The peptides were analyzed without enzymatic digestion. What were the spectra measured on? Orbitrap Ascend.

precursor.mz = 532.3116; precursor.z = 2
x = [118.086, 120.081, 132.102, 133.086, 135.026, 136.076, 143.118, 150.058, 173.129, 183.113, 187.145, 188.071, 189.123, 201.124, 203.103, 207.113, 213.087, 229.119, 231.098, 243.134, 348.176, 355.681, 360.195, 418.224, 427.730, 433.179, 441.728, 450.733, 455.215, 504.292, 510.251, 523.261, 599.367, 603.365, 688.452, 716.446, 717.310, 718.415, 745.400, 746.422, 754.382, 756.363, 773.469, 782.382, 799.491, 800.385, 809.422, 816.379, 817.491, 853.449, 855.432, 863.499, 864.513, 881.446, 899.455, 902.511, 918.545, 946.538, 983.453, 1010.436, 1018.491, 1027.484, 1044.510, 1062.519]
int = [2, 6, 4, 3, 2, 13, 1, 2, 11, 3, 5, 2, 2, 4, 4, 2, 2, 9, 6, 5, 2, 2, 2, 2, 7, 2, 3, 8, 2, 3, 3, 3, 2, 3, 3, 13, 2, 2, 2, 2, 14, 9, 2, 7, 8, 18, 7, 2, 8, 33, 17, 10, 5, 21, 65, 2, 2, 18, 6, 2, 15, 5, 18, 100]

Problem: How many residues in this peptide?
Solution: 9 residues.

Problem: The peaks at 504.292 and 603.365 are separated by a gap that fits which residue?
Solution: Subtraction gives 99.073, which matches the residue mass of valine (V) (99.068).

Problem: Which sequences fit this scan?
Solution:
- SLFRVITEV (99%)

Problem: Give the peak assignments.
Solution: 118.086 = y1, 120.081 = imm F, 173.129 = a2, 183.113 = b2-H2O, 201.124 = b2, 229.119 = y2-H2O, 348.176 = y3, 504.292 = b4, 603.365 = b5, 688.452 = a6, 716.446 = b6, 799.491 = b7-H2O, 817.491 = b7, 863.499 = y7, 918.545 = a8, 946.538 = b8

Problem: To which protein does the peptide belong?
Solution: Exostosin-2 (EXT2, Q93063), residues 468 to 476.

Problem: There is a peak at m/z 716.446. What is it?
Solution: What appears at m/z 716.446 is b6, namely the first 6 residues (SLFRVI), charge 1+.

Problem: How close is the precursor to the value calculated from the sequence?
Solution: The m/z calculates to 532.3109, so the error is +1.2 ppm.

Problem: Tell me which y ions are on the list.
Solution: y1, y3 and y7.